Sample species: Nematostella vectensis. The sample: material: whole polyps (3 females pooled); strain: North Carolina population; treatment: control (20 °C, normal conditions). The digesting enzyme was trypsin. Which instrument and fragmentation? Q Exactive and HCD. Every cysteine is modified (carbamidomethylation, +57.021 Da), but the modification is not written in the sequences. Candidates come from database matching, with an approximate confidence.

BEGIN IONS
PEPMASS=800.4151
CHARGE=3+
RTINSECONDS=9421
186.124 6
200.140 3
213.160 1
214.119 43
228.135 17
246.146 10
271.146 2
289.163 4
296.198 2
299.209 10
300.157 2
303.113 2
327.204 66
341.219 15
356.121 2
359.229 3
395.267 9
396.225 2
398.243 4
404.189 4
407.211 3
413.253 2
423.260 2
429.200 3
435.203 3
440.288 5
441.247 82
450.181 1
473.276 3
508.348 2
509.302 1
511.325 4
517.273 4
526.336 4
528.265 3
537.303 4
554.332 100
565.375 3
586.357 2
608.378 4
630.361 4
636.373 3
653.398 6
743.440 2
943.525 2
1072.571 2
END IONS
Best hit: ADLEVIEGLGAQMEEALILDNR
Chance of being right: 90%
Lower-ranked matches: none
Explained intensity: 6%
Backbone bonds with an ion: 10 of 21
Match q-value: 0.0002
Organism: Nematostella vectensis
Precursor neutral mass: 2398.223 Da
Stretches of unproven order: A1-L3, I6-M13, E15-A16, N21-R22
Ions assigned: 289.163 (y2), 300.157 (b3), 404.189 (y3), 429.200 (b4), 517.273 (y4), 528.265 (b5), 630.361 (y5), 743.440 (y6), 943.525 (y8), 1072.571 (y9)